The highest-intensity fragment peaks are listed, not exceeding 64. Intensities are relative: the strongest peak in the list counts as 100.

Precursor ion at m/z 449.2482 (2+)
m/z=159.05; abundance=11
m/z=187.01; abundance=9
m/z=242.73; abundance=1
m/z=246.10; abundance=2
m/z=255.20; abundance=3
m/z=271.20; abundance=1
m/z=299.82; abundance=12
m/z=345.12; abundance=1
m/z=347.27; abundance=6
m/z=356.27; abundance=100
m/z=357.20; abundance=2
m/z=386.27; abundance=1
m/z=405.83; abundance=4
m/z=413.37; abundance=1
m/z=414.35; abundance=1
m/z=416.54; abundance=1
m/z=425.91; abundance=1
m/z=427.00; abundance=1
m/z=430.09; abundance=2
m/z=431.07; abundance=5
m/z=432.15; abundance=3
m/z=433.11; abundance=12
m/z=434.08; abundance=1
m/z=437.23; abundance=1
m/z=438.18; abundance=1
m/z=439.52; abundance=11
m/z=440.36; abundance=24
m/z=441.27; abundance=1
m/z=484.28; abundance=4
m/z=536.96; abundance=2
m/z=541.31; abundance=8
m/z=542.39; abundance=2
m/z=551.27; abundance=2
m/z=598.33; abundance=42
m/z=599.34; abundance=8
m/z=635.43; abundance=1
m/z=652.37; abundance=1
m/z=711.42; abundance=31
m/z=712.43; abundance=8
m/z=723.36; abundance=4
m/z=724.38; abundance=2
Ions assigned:
m/z 347.27: y3
m/z 484.28: y4
m/z 541.31: y5
m/z 598.33: y6
m/z 299.82: y6^2
m/z 711.42: y7
m/z 356.27: y7^2
m/z 405.83: y8^2
m/z 187.01: b2
m/z 357.20: b4
m/z 723.36: b8
m/z 159.05: a2
m/z 440.36: parent-18^2
m/z 542.39: y5 M+1
m/z 599.34: y6 M+1
m/z 712.43: y7 M+1
m/z 724.38: b8 M+1
Proposed peptide: SVIGGHTAR
Probability correct: 99%
Other possibilities: none found
Modified residues: none | Monoisotopic mass: 896.4828 Da | Bond coverage: 7 of 8 | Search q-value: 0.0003 | Order taken from the database: T7-A8

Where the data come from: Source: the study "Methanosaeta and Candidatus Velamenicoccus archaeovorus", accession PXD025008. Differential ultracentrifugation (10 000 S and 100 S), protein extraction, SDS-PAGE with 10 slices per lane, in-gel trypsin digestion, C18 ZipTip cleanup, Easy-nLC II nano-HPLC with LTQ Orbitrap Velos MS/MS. Conditions of this sample: run type: fraction series; organism: Methanosaeta and Candidatus Velamenicoccus archaeovorus (enrichment culture); material: cells; medium: methanogenic medium with limonene as carbon source; fraction: gel slice 10. For digestion, trypsin was used. Instrument and fragmentation method: LTQ Orbitrap Velos, CID. Fragments were measured at unit resolution, so match them within 0.5 m/z.